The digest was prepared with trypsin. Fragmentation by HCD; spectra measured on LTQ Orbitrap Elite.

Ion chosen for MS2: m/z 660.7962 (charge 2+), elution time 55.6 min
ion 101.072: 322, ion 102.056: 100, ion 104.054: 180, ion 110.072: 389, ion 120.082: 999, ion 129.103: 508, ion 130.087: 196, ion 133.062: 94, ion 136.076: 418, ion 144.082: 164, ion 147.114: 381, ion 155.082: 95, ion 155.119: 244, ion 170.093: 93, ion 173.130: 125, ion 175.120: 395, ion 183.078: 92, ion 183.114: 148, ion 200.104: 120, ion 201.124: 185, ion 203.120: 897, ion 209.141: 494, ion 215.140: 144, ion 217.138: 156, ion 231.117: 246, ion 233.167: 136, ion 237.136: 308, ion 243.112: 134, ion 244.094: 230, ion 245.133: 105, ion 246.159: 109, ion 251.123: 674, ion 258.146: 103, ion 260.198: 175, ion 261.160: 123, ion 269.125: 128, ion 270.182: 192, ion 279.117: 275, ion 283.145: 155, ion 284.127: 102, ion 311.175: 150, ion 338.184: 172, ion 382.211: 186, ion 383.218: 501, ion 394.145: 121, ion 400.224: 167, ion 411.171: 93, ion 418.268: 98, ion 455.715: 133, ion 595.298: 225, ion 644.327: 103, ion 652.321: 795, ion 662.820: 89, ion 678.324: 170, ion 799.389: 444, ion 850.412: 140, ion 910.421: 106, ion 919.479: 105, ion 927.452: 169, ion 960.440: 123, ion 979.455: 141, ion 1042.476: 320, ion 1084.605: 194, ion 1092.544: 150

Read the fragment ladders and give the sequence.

Since the precursor at m/z 660.7962 has charge 2+, its neutral mass is 1319.578 Da.

Reading from the C-terminal end, the y series starts at water plus a proton (19.018):
y1 175.120: +156.102 = R
y2 246.159: +71.039 = A
y3 383.218: +137.059 = H
y5 595.298: +212.080 = a gap that could be D + P
y6 652.321: +57.023 = G
y7 799.389: +147.068 = F
y8 927.452: +128.063 = Q
y9 1042.476: +115.024 = D
Difference between MH+ and the last y ion: 278.11 = a gap that could be D + Y, or F + M

b series, N-terminal residue first, counted from a proton (1.007):
b2 279.117: +278.110 = a gap that could be D + Y, or F + M
b3 394.145: +115.028 = D

Sequence with mass gaps: [278.110 Da]DQFG[212.080 Da]HAR.

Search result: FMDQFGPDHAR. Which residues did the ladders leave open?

- FM: calculated 278.109, observed 278.110
- PD: calculated 212.080, observed 212.080
The whole peptide comes to 1319.572 Da, against 1319.578 measured.

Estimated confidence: 99%
Identified fragments:
imm(Q) 101.072
imm(M) 104.054
imm(H) 110.072
imm(F) 120.082
y1 175.120
y2 246.159
a2 251.123
b2 279.117
y3 383.218
b3 394.145
y8-NH3^2 455.715
y5 595.298
y6 652.321
y7 799.389
y8-NH3 910.421
y8 927.452
y9 1042.476